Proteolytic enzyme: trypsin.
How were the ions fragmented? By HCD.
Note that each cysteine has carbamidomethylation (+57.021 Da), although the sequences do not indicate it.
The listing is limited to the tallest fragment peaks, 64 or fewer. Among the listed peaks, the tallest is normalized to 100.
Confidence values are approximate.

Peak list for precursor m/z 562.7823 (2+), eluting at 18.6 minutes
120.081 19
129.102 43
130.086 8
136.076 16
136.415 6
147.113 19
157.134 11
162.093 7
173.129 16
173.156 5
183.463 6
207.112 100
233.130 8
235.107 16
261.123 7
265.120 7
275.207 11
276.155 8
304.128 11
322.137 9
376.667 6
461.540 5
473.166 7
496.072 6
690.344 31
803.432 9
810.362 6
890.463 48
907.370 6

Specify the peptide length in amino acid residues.
10 residues.

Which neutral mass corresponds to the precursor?
Take the m/z, subtract 1.00728, multiply what remains by 2, and you get 1123.550 Da.

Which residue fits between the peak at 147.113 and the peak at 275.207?
The separation is 128.094, consistent with lysine (K) at residue mass 128.095.

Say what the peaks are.
120.081 is immonium F, 129.102 is y1-H2O, 130.086 is y1-NH3, 147.113 is y1, 207.112 is a2, 235.107 is b2, 275.207 is y2, 304.128 is b3-H2O, 322.137 is b3, 690.344 is y6, 803.432 is y7, 890.463 is y8

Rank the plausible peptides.
SFSINGDEKK
Match probability: 99%

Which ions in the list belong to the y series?
y1, y2, y6, y7 and y8.

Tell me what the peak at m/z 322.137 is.
The ion b3 gives the peak at m/z 322.137; it corresponds to the first 3 residues (SFS), charge 1+.

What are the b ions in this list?
b2 and b3.